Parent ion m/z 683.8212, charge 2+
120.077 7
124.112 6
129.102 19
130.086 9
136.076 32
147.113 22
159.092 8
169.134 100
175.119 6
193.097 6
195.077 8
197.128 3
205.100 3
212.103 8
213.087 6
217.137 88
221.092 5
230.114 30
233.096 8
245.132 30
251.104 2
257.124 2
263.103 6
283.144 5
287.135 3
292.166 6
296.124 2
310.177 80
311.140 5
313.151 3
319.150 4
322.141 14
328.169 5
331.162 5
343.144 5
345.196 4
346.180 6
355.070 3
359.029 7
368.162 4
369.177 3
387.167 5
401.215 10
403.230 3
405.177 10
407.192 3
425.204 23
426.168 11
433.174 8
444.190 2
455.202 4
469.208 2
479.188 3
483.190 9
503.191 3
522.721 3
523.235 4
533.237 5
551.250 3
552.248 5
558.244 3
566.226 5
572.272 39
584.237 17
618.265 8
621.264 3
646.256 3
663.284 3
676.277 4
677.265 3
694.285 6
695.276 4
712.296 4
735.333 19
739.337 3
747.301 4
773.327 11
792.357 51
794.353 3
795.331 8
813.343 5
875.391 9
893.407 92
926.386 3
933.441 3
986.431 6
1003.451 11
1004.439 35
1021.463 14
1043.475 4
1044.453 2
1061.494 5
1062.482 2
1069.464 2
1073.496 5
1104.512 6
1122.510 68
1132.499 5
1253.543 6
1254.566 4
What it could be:
* LMTQTGYFDYK: almost certain, 99%
PTMs: none | Precursor neutral mass: 1365.628 Da | Order taken from the database: none
Explained peaks: {"y_1-H2O": 129.102, "y_1-NH3": 130.086, "Imm-Y": 136.076, "y_1": 147.113, "internal GY-CO": 193.097, "internal MT-CO": 205.100, "internal TQ-H2O": 212.103, "a_2": 217.137, "internal GY": 221.092, "internal TQ": 230.114, "internal MT": 233.096, "b_2": 245.132, "internal FD": 263.103, "internal YF-CO": 283.144, "internal QTG": 287.135, "y_2-H2O": 292.166, "y_2": 310.177, "internal YF": 311.140, "internal TQT-H2O": 313.151, "internal TGY": 322.141, "b_3-H2O": 328.169, "internal TQT": 331.162, "b_3": 346.180, "internal GYF": 368.162, "y_3-H2O": 407.192, "y_3": 425.204, "internal YFD": 426.168, "internal TGYF": 469.208, "internal GYFD": 483.190, "y_4": 572.272, "y_5": 735.333, "y_6": 792.357, "y_7-H2O": 875.391, "y_7": 893.407, "y_8-H2O": 1003.451, "y_8-NH3": 1004.439, "y_8": 1021.463, "y_9": 1122.510, "y_10": 1253.543}

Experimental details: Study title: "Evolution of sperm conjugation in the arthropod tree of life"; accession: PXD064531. Experimental condition: organism: Cuerna striata; material: spermatostyles (pooled from several males); extract: SDS-PAGE gel slice, in-gel tryptic digest; fraction: gel slice 3. Digest: trypsin. Data were collected on Orbitrap Fusion Lumos.